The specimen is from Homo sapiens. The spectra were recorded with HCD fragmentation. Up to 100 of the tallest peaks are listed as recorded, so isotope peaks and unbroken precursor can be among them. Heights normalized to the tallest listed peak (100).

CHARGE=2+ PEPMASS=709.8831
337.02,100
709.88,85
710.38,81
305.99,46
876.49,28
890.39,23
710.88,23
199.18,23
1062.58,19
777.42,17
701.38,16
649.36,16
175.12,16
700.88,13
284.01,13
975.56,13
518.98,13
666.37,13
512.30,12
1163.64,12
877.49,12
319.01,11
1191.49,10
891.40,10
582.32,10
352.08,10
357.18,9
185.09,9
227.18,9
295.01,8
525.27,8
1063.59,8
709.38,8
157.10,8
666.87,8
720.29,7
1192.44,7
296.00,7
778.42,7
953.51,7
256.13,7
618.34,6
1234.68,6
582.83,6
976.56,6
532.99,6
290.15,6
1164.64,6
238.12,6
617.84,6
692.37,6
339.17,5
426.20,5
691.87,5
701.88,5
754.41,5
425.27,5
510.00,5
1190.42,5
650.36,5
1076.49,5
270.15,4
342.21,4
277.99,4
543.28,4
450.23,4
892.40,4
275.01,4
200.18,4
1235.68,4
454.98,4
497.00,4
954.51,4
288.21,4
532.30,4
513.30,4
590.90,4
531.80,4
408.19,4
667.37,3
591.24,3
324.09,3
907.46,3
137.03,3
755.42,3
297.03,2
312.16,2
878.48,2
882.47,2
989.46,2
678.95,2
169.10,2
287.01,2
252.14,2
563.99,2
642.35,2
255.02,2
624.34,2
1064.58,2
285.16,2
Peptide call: SPATSVVQHSHLR
Confidence: high
PTMs: none
Chemical formula: C60H99N21O19
Monoisotopic mass: 1417.7426 Da
Mass error: +6.4 ppm
Share of listed intensity explained: 56%
Backbone bonds with an ion: 12 of 12
Protein's organism: Homo sapiens
Measured neutral mass: 1417.752 Da
Order not fixed by the main ion series: none
Annotation:
- a2, 157.10
- y1, 175.12
- b2, 185.09
- b3-H2O, 238.12
- int. PAT-H2O, 252.14
- b3, 256.13
- int. PAT, 270.15
- y2, 288.21
- b4-H2O, 339.17
- b4, 357.18
- y3, 425.27
- b5-H2O, 426.20
- y4, 512.30
- y4 iso1, 513.30
- b6-H2O, 525.27
- y9++, 531.80
- y9++ iso1, 532.30
- b6, 543.28
- y10++, 582.32
- y10++ iso1, 582.83
- y11++, 617.84
- b7-H2O, 624.34
- b7, 642.35
- y5, 649.36
- y5 iso1, 650.36
- y12++, 666.37
- y12++ iso1, 666.87
- y12++ iso2, 667.37
- parent-H2O++, 700.88
- parent-H2O++ iso1, 701.38
- parent-H2O++ iso2, 701.88
- parent++, 709.88
- parent++ iso1, 710.38
- parent++ iso2, 710.88
- y6, 777.42
- y6 iso1, 778.42
- y7, 876.49
- y7 iso1, 877.49
- b9, 907.46
- y8, 975.56
- y8 iso1, 976.56
- y9, 1062.58
- y9 iso1, 1063.59
- y9 iso2, 1064.58
- y10, 1163.64
- y10 iso1, 1164.64
- y11, 1234.68
- y11 iso1, 1235.68